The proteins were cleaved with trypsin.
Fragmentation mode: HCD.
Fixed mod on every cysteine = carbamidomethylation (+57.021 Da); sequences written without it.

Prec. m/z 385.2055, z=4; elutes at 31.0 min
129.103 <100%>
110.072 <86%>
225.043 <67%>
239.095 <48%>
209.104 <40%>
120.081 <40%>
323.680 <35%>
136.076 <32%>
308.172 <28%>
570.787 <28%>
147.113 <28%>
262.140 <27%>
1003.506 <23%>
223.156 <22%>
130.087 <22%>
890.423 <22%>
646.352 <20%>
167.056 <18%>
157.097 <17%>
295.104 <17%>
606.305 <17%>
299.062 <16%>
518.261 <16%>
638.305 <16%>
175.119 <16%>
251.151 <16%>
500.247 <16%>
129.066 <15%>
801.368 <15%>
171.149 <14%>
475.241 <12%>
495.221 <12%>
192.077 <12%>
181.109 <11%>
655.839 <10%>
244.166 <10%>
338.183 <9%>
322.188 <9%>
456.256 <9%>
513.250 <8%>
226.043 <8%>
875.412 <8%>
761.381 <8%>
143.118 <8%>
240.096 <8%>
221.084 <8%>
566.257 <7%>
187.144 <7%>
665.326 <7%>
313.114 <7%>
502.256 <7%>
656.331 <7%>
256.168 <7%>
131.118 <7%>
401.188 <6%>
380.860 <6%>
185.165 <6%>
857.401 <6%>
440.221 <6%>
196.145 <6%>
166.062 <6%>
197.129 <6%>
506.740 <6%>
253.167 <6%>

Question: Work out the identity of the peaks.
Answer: 147.113 -> y1 +K | 262.140 -> y2 +D | 646.352 -> y5 +LRD | 323.680 -> y5²⁺ | 761.381 -> y6 +D | 890.423 -> y7 +E | 1003.506 -> y8 +I | 502.256 -> y8²⁺ | 570.787 -> y9²⁺ +H | 380.860 -> y9³⁺ | 606.305 -> y10²⁺ +A | 655.839 -> y11²⁺ +V | 129.066 -> b2 +AG | 129.103 -> y1-H2O | 130.087 -> y1-NH3 | 256.168 -> internal-GVV | 308.172 -> internal-VAH | 322.188 -> internal-AHI | 495.221 -> internal-HIED | 500.247 -> internal-DLRD | 110.072 -> imm(H)

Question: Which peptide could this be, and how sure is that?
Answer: AGVVAHIEDLRDDK (0.99)

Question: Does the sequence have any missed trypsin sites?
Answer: 1 found, after R11.